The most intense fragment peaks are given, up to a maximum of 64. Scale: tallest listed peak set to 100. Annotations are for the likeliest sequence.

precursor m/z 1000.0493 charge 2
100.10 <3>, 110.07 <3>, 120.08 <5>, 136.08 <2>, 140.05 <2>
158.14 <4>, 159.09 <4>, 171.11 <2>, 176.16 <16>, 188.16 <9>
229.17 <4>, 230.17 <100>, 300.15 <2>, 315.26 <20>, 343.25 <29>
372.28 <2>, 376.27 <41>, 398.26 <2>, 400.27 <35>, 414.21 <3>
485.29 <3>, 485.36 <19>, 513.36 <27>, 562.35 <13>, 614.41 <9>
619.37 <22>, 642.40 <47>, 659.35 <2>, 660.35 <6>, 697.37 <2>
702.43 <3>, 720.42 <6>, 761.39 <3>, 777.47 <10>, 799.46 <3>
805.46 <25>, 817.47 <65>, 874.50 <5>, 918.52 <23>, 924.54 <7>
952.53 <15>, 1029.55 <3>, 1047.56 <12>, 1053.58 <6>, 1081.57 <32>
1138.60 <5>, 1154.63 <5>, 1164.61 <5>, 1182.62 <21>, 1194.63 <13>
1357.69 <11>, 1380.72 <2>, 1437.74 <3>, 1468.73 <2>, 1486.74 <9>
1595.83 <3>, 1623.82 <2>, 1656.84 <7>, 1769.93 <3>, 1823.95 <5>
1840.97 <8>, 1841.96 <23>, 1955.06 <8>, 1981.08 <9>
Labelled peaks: 120.08: F immonium | 136.08: Y immonium | 159.09: W immonium | 171.11: internal GI | 230.17: cleaved tag | 300.15: internal GIE | 315.26: a1+ | 343.25: b1+ | 372.28: a2+ | 376.27: y1+ | 400.27: b2+ | 485.36: a3+ | 513.36: b3+ | 562.35: y2+ | 614.41: a4+ | 619.37: y3+ | 642.40: b4+ | 720.42: y4+ | 777.47: a5+ | 799.46: y5-H2O+ | 805.46: b5+ | 817.47: y5+ | 918.52: y6+ | 924.54: a6+ | 952.53: b6+ | 1029.55: y7-H2O+ | 1047.56: y7+ | 1053.58: a7+ | 1081.57: b7+ | 1154.63: a8+ | 1164.61: b8-H2O+ | 1182.62: b8+ | 1194.63: y8+ | 1357.69: y9+ | 1380.72: b10+ | 1437.74: b11+ | 1468.73: y10-H2O+ | 1486.74: y10+ | 1595.83: a12+ | 1623.82: b12+ | 1656.84: y12+
Candidate: [TMT6plex]-LGIEYFETPTGWK[TMT6plex]
Confidence: 99%
Mass error: -1.4 ppm; Backbone bonds with an ion: 12 of 12; Protein match: phosphoglucomutase (alpha-D-glucose-1,6-bisphosphate-dependent) (NEMVEDRAFT_v1g235307, A7SDH5)

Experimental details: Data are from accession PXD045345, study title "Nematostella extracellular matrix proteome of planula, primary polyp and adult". The sample comes from Nematostella vectensis. Sample details: material: decellularized mesoglea (extracellular matrix). Cleaved with trypsin. Spectrometer: Q Exactive.